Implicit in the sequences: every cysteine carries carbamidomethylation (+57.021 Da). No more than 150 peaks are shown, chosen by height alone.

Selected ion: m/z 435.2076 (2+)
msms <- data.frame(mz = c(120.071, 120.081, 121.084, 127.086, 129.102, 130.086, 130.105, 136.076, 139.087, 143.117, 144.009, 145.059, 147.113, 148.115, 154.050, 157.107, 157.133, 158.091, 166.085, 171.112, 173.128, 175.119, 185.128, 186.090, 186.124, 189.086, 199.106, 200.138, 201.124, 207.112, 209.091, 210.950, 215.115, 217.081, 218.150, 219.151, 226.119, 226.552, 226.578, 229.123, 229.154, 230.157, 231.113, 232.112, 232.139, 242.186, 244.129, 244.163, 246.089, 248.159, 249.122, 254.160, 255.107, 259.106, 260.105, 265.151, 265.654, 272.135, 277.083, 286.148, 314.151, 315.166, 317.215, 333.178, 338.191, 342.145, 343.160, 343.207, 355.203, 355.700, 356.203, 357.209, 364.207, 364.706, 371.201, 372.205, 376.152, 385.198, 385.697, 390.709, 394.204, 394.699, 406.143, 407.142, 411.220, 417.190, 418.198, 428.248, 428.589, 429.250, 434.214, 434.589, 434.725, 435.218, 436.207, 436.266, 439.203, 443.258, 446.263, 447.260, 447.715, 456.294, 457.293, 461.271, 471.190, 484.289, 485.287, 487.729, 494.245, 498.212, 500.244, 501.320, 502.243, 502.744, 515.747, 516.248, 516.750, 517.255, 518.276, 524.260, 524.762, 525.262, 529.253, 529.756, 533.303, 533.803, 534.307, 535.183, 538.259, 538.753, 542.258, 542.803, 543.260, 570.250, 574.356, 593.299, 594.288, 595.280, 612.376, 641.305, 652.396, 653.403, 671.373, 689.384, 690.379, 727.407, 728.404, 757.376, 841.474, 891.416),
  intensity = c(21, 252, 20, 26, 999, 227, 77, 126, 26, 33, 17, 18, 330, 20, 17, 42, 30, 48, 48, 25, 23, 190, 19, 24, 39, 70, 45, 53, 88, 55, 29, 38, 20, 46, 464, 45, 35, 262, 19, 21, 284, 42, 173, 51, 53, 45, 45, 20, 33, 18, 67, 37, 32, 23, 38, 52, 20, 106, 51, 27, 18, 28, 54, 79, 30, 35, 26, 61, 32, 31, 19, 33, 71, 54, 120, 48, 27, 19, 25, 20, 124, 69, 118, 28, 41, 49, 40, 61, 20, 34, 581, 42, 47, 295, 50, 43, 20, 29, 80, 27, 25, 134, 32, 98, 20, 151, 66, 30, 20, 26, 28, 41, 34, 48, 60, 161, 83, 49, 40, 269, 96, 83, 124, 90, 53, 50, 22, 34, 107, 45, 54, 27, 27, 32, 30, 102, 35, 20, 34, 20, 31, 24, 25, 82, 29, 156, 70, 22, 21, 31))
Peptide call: EFM[Oxidation]EVAK [0.99]
Calculated monoisotopic mass: 868.4001 Da | Share of listed intensity explained: 29% | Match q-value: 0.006 | Protein: Phosphoesterase (Ferpe_0607, H9UB44) | Residues whose order the peaks leave open: E1-F2
Ion assignments: 120.081 = imm(F); 121.084 = imm(F) 13C; 129.102 = y1-H2O; 130.086 = y1-NH3; 130.105 = y1-H2O 13C; 147.113 = y1; 148.115 = y1 13C; 200.138 = y2-H2O; 201.124 = y2-NH3; 218.150 = y2; 219.151 = y2 13C; 249.122 = a2; 259.106 = b2-H2O; 317.215 = y3; 376.152 = internal M[Oxidation]EV; 406.143 = b3-H2O; 428.248 = y4-H2O; 429.250 = y4-H2O 13C; 446.263 = y4; 535.183 = b4-H2O; 593.299 = y5

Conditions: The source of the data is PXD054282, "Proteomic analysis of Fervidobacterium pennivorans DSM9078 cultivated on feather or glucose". The sample was prepared from Fervidobacterium pennivorans DSM 9078. Sample details: strain: DSM 9078; genome: CP003260. The proteins had been digested by trypsin. Spectra were acquired on Orbitrap Exploris 480.